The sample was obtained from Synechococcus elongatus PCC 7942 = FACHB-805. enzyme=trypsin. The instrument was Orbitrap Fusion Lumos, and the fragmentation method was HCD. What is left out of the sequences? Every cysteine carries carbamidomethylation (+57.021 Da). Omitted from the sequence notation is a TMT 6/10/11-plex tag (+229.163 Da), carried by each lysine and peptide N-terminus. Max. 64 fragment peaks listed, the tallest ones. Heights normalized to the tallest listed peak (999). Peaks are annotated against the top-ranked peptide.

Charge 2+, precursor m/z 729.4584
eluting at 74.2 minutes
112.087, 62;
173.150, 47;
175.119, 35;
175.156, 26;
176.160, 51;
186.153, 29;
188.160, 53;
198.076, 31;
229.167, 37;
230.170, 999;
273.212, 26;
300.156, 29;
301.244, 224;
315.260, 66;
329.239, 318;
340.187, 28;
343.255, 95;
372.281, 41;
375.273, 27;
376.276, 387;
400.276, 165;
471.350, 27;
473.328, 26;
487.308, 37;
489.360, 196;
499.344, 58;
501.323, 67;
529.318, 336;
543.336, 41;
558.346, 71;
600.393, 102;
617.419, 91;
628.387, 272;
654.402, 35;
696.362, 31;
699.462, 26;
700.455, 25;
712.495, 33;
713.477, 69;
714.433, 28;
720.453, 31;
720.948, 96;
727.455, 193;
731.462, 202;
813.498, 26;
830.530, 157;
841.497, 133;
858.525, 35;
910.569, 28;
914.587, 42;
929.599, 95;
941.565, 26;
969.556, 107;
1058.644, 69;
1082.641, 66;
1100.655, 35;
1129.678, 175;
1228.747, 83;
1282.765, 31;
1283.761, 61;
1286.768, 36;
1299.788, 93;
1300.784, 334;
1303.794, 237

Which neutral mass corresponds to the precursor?
Applying (m/z − 1.00728) × 2 yields 1456.902 Da.

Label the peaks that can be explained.
y1 = 376.276 | y2 = 489.360 | y3 = 617.419 | y4 = 731.462 | y5 = 830.530 | y6 = 929.599 | y7 = 1058.644 | y8 = 1129.678 | b1 = 329.239 | b2 = 400.276 | b3 = 529.318 | b4 = 628.387 | b5 = 727.455 | b6 = 841.497 | b7 = 969.556 | b8 = 1082.641 | y2-18 = 471.350 | y3-17 = 600.393 | y4-17 = 714.433 | y5-17 = 813.498 | a1 = 301.244 | a2 = 372.281 | a3 = 501.323 | a5 = 699.462 | a7 = 941.565 | parent-18^2+ = 720.453 | parent-17^2+ = 720.948 | int(AEV) = 300.156 | whole tag = 230.170

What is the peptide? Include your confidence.
VAEVVNQLK (0.99)

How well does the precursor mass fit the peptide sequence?
The m/z calculates to 729.4582, so the error is +0.2 ppm.